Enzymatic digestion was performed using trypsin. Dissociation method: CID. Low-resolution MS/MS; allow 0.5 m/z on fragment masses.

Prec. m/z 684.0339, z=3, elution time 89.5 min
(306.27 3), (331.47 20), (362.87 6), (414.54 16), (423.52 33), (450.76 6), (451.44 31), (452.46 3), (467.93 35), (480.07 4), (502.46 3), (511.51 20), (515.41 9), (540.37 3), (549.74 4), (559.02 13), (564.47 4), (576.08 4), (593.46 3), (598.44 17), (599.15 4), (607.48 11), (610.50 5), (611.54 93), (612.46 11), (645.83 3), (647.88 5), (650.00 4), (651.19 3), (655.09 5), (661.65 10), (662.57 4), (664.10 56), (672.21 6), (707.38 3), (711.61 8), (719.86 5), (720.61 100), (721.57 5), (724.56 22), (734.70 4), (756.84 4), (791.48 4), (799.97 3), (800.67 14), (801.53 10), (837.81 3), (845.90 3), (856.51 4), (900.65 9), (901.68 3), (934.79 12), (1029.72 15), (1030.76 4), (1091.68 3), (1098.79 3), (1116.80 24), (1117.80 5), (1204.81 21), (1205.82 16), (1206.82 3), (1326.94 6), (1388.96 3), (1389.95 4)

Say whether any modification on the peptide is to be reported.
The answer is yes: a TMTpro tag on the N-terminus, carbamidomethylation on C11 and a TMTpro tag on K12.

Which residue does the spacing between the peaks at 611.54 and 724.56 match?
Difference 113.02, in line with leucine or isoleucine (L/I) (residue mass 113.08).

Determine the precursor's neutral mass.
It comes to 2049.080 Da, via (m/z − 1.00728) × 3.

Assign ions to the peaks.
[(451.44, "y1+"), (611.54, "y2+"), (724.56, "y3+"), (362.87, "y3++"), (837.81, "y4+"), (934.79, "y5+"), (467.93, "y5++"), (511.51, "y6++"), (576.08, "y7++"), (734.70, "y10++"), (900.65, "b5+"), (1029.72, "b6+"), (515.41, "b6++"), (1116.80, "b7+"), (559.02, "b7++"), (607.48, "b8++"), (1326.94, "b9+"), (664.10, "b9++"), (720.61, "b10++"), (800.67, "b11++"), (502.46, "y6-H2O++"), (1098.79, "b7-H2O+"), (598.44, "b8-H2O++"), (655.09, "b9-H2O++"), (711.61, "b10-H2O++"), (452.46, "y1+ isotope"), (612.46, "y2+ isotope"), (901.68, "b5+ isotope"), (1030.76, "b6+ isotope"), (1117.80, "b7+ isotope")]

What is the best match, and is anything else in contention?
(tmtpro)-DYSMVESPLIC(cam)K(tmtpro), 99%

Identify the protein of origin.
SEC14-like protein 1 (SEC14L1, Q92503), residues 604 to 615.